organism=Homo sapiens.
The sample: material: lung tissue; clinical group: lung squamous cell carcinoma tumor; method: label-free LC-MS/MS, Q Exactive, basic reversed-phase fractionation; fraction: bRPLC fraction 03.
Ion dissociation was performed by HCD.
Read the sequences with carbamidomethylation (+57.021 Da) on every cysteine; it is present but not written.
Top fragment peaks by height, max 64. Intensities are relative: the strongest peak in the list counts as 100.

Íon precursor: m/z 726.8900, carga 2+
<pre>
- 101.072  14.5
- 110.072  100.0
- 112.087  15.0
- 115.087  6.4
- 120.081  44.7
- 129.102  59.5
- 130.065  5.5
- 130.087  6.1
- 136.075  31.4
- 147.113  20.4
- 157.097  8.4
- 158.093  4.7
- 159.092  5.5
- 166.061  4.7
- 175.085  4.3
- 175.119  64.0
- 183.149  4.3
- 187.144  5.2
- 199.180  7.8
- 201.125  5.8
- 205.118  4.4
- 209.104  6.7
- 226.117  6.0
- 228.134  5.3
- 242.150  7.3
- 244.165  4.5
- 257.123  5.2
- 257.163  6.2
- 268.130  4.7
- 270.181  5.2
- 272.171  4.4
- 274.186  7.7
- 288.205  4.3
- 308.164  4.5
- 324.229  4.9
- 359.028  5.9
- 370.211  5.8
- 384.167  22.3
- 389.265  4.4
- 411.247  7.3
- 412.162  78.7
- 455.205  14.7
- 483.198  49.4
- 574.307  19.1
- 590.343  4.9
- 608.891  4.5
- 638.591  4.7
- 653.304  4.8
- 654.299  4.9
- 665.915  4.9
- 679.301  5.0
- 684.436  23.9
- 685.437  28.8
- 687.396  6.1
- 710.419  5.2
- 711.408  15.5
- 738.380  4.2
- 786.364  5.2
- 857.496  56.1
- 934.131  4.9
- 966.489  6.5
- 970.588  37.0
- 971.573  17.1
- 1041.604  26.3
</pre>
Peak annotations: 175.119 [y1], 274.186 [y2], 411.247 [y3], 574.307 [y4], 687.396 [y5], 857.496 [y7], 970.588 [y8], 1041.604 [y9], 412.162 [b3], 483.198 [b4], 653.304 [b6], 158.093 [y1-NH3], 257.163 [y2-NH3], 384.167 [a3], 455.205 [a4], 209.104 [internal-HA], 242.150 [internal-ALG], 101.072 [imm(Q)], 110.072 [imm(H)], 112.087 [imm(R-NH3)], 136.075 [imm(Y)]
Best hit: [Gln->pyro-Glu]-QYHALGLLYHVR (prob. 99%)
Modified residues: cyclisation to pyroglutamate on the N-terminus; Precursor mass error: -1.3 ppm; Bonds covered: 9 of 11; Source protein: Coatomer subunit gamma-1 (COPG1, Q9Y678); Protein positions: 193-204; Organism: Homo sapiens; Neutral mass: 1451.765 Da